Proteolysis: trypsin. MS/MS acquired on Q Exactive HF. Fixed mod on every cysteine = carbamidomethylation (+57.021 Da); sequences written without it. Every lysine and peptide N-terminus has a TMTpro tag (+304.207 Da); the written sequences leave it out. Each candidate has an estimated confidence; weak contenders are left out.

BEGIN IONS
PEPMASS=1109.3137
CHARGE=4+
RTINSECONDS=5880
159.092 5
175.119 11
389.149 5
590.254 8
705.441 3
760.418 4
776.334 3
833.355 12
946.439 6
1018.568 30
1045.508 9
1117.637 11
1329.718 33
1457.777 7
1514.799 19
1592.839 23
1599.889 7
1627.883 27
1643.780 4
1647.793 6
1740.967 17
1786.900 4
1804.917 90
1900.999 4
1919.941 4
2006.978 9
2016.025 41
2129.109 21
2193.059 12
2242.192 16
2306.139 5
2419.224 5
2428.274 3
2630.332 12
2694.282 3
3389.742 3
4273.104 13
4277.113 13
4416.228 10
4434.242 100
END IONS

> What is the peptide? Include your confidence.
IMRPTDVPDQGLLCDLLWSDPDKDVLGWGENDR
Probability: 99%

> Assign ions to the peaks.
175.119 y1, 590.254 y5, 776.334 y6, 833.355 y7, 946.439 y8, 1045.508 y9, 1592.839 y11, 1804.917 y13, 1919.941 y14, 2006.978 y15, 2193.059 y16, 2306.139 y17, 2419.224 y18, 2694.282 y20, 705.441 b3, 1018.568 b6, 1117.637 b7, 1329.718 b9, 1457.777 b10, 1514.799 b11, 1627.883 b12, 1740.967 b13, 1900.999 b14, 2016.025 b15, 2129.109 b16, 2242.192 b17, 2428.274 b18, 2630.332 b20, 3389.742 b24, 1786.900 y13-H2O, 1599.889 a12, 4434.242 parent, 389.149 int. LCD, 760.418 int. DPDK, 159.092 imm W

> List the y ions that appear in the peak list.
y1, y5, y6, y7, y8, y9, y11, y13, y14, y15, y16, y17, y18 and y20.